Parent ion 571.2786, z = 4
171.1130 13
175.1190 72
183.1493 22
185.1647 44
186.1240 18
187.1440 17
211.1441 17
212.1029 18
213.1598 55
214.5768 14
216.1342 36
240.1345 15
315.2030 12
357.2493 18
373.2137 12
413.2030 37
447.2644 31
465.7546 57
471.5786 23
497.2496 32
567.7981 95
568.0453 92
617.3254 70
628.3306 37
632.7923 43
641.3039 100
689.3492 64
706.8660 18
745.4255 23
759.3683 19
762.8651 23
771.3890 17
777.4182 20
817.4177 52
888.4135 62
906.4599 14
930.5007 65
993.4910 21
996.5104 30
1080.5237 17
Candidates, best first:
1) SKPLSDMELNSSSEDSKGSKR, probability 0.99
Error: -0.1 ppm
Explained intensity: 38%
Bond coverage: 11 of 20
Precursor neutral mass: 2281.085 Da
Peak annotations: 175.1190 y(1); 216.1342 b(2); 373.2137 y(3)-NH3; 413.2030 internal-PLSD; 447.2644 y(4); 497.2496 y(9) 2+; 628.3306 b(6); 632.7923 y(12)-NH3 2+; 641.3039 y(12) 2+; 759.3683 b(7); 777.4182 y(7); 888.4135 b(8); 906.4599 y(8); 993.4910 y(9); 1080.5237 y(10)

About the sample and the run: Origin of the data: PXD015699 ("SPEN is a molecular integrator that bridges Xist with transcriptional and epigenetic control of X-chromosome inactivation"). Sample organism: Mus musculus. Sample conditions: material: nuclear extract; extract: GFP-trap immunoprecipitate. For digestion, trypsin was used. The peptide ions were fragmented by HCD; the mass spectrometer was Q Exactive HF-X.